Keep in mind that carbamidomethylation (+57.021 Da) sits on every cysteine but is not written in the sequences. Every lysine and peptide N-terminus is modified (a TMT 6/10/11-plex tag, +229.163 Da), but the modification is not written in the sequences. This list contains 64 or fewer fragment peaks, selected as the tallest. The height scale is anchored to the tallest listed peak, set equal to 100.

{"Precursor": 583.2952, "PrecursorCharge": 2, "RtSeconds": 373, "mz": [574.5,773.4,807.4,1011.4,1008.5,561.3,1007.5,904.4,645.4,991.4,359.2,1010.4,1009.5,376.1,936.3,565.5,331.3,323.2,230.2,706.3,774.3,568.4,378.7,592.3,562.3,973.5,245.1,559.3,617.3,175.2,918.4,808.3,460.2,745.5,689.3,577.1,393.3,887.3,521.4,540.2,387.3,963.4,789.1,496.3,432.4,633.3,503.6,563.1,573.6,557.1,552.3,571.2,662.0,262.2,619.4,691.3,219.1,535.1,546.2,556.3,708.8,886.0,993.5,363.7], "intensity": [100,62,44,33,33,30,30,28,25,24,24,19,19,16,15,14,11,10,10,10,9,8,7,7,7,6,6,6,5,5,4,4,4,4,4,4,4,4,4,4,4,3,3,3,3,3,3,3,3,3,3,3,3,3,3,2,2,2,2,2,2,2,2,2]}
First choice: ETNAQMSR
Match probability: 0.99
Modifications: only the fixed ones
Formula: C43[13C]4H81N14[15N]O17S
Precursor error: -0.1 ppm
Explained intensity: 56%
Bond coverage: 7 of 7
Ions assigned:
mz,ion
574.5,prec-H2O++
773.4,b5
807.4,y7
904.4,b6
645.4,b4
991.4,b7
359.2,b1
376.1,y3-NH3
331.3,a1
706.3,y6
774.3,b5 M+1
592.3,y5
973.5,b7-H2O
245.1,y2-NH3
617.3,a4
175.2,y1
808.3,y7 M+1
460.2,b2
689.3,y6-NH3
393.3,y3
432.4,a2
262.2,y2
556.3,b3-H2O

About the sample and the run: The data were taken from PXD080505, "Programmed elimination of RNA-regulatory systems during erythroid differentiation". Organisms in this study: Homo sapiens and Mus musculus. The sample: material: sorted blood reticulocytes; method: TMT multiplexed, SPS-MS3 with FAIMS; fraction: BPRP fraction 05. Proteins were digested with trypsin. Fragmentation = CID. Fragments were measured at unit resolution, so match them within 0.5 m/z.